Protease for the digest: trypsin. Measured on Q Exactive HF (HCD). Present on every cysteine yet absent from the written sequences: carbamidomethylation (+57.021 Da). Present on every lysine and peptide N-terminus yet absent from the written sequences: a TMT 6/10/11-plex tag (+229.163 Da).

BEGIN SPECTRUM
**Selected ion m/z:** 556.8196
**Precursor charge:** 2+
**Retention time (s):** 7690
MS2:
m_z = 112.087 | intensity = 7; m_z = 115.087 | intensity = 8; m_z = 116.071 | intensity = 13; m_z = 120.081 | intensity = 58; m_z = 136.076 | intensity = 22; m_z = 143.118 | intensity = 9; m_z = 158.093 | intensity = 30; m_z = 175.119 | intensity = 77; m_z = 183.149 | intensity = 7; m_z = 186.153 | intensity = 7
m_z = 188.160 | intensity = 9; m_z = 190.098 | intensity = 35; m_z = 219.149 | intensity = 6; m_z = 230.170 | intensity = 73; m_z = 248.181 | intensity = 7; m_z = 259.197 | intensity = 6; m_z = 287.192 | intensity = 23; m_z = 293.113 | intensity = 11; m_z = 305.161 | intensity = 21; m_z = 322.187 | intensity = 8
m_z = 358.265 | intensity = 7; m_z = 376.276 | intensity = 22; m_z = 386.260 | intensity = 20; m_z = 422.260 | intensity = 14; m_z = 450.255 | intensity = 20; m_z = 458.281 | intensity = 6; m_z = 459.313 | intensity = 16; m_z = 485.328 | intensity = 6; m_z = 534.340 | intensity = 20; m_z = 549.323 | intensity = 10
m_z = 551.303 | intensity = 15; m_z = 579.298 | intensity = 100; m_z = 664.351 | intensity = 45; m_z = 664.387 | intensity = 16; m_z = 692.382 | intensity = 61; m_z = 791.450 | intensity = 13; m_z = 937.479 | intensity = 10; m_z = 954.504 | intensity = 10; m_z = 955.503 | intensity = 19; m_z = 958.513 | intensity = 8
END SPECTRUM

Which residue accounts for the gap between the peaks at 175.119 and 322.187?
That is a gap of 147.068, so it matches phenylalanine (F) (residue mass 147.068).

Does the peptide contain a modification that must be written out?
No reportable modification.

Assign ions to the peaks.
* 175.12 = y1
* 322.19 = y2
* 534.34 = y4
* 287.19 = b1
* 450.26 = b2
* 579.30 = b3
* 692.38 = b4
* 791.45 = b5
* 158.09 = y1-NH3
* 305.16 = y2-NH3
* 259.20 = a1
* 422.26 = a2
* 551.30 = a3
* 664.39 = a4
* 293.11 = YE internal
* 112.09 = immonium R-NH3
* 120.08 = immonium F
* 136.08 = immonium Y
* 230.17 = whole tag

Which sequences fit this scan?
  GYELVFR 99%